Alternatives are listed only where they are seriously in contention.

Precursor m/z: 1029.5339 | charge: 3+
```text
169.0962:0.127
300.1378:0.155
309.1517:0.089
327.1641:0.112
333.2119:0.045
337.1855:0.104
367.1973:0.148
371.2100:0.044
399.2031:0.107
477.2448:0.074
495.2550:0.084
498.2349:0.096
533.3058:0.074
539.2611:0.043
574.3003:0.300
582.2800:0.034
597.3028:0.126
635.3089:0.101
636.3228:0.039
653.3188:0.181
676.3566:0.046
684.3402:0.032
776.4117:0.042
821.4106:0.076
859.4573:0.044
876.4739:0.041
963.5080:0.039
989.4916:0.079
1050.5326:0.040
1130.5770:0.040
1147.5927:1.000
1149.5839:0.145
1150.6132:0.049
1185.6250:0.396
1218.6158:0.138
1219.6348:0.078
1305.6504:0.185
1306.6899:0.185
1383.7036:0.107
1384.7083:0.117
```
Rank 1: SAPAPASAPAPAPVPTPAMVSAPSSTVNASASVK, probability 0.90
Mods: none | Formula: C134H220N36O45S | Calculated mass: 3085.5754 Da | Backbone bonds with an ion: 16 of 33 | Species: Homo sapiens | Observed mass: 3085.580 Da | Order not shown by the fragments: S1-A4, P5-A6, P9-A10, P11-A12, P13-V14, P15-T16, P17-V20, T26-V27, N28-A31, S32-K34
Peaks accounted for: [(333.2119, "y3"), (676.3566, "y7"), (876.4739, "y9"), (963.5080, "y10"), (1050.5326, "y11"), (1147.5927, "y12"), (574.3003, "y12^2+"), (1218.6158, "y13"), (1305.6504, "y14"), (327.1641, "b4"), (495.2550, "b6"), (582.2800, "b7"), (653.3188, "b8"), (821.4106, "b10"), (989.4916, "b12"), (1185.6250, "b14"), (1383.7036, "b16"), (859.4573, "y9-NH3"), (1130.5770, "y12-NH3"), (309.1517, "b4-H2O"), (477.2448, "b6-H2O"), (635.3089, "b8-H2O"), (169.0962, "internal AP"), (300.1378, "internal PAM"), (337.1855, "internal APAP"), (367.1973, "internal PTPA"), (399.2031, "internal PAMV"), (498.2349, "internal PTPAM"), (533.3058, "internal PAPAPV"), (597.3028, "internal PTPAMV"), (1384.7083, "b16 isotope")]

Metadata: The sample is from Homo sapiens. Conditions of this sample: material: colorectal tissue, microdissected cells (FFPE); clinical group: adenoma. Frag. method: HCD.